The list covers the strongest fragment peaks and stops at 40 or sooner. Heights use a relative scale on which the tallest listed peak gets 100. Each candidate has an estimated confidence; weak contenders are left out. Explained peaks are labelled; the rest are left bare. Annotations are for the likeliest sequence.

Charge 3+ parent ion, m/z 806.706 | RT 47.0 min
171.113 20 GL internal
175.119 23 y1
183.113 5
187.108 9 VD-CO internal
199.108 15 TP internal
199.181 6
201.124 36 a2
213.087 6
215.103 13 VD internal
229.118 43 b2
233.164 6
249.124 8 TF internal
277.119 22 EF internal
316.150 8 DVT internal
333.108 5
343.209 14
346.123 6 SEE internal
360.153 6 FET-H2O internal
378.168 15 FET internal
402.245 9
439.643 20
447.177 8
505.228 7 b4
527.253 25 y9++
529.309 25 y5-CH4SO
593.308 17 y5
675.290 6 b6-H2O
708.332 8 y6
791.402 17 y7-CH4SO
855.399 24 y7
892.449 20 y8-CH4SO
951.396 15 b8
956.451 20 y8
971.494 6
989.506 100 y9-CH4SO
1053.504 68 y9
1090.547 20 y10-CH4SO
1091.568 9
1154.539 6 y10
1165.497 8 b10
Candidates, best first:
  VEFETSEEVDVTPTFDTM(+15.99)GLR, 99%
Modified residues: oxidation on M18; Molecular formula: C104H160N24O40S; Matched intensity: 87%; Protein: Eukaryotic initiation factor 4A-III (EIF4A3, P38919); Protein positions: 26-46; Species: Homo sapiens; Observed mass: 2417.096 Da; Residues the ladder does not order: V1-E2, F3-E4, T5-E8, V9-D10, T17-L20

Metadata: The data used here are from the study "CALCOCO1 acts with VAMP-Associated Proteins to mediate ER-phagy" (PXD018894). Biological source: Homo sapiens. Recorded for this sample: strain: Flp-In T-REx HEK293; material: cell lysate; genotype: stable expression of EGFP-CALCOCO1; treatment: bait: EGFP-CALCOCO1; extract: GFP immunoprecipitate. Protein digestion was performed with trypsin. How were the spectra acquired? On Q Exactive, using HCD.